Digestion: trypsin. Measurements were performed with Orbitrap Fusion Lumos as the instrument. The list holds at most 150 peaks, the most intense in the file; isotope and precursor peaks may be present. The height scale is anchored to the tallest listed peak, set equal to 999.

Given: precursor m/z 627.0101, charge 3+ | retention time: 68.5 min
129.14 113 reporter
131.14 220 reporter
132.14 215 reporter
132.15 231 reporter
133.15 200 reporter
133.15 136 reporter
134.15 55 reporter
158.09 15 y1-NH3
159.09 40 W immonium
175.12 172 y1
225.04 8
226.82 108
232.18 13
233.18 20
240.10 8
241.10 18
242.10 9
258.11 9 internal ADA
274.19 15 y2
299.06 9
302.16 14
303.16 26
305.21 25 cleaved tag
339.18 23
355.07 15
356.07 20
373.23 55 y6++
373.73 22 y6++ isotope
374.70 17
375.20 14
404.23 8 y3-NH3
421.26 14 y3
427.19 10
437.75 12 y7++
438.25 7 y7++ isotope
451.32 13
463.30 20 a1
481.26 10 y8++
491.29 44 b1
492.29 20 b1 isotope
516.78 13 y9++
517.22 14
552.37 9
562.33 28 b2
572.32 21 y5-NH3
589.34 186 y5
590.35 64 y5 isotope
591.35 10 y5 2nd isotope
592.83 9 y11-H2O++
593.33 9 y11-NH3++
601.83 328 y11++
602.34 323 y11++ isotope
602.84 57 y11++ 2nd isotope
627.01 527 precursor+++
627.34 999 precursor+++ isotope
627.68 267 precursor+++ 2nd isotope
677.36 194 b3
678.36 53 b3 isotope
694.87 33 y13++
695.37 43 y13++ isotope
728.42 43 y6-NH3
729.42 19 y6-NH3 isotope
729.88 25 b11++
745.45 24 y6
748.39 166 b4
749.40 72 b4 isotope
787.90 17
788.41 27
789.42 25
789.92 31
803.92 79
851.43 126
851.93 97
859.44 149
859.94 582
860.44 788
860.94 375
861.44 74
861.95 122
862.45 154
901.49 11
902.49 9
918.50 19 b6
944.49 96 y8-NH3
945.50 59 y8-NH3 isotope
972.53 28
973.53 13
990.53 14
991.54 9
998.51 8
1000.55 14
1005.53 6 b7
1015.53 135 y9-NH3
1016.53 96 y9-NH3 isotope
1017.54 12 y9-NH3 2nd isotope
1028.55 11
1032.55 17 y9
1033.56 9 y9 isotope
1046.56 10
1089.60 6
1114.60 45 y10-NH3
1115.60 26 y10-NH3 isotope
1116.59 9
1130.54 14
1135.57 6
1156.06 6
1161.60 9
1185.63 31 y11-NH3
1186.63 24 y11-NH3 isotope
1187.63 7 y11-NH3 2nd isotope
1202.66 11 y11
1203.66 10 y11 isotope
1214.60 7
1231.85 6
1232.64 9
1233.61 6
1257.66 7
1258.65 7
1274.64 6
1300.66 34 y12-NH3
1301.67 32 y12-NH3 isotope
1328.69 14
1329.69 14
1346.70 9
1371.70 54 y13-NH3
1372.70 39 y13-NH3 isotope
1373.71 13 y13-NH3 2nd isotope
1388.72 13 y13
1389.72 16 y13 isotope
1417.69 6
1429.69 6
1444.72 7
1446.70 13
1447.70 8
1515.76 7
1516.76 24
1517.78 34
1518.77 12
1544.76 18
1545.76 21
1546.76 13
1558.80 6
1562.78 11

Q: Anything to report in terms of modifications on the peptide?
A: Yes. To be listed: a TMTpro tag on the N-terminus.

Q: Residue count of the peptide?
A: It has 14 residues.

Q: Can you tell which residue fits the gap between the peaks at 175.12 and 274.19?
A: Observed difference: 99.07. Matching residue: valine (V). Residue mass: 99.07.

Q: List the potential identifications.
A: [+304.2071]-WADAVASERPAFVR [high]

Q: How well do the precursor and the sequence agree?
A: Calc. m/z 627.0097, error +0.6 ppm.

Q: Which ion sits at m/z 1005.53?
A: mz=1005.53; ion=b7; description=the first 7 residues (WADAVAS), charge 1+

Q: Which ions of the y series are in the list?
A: y1, y2, y3, y5, y6, y7, y8, y9, y11 and y13.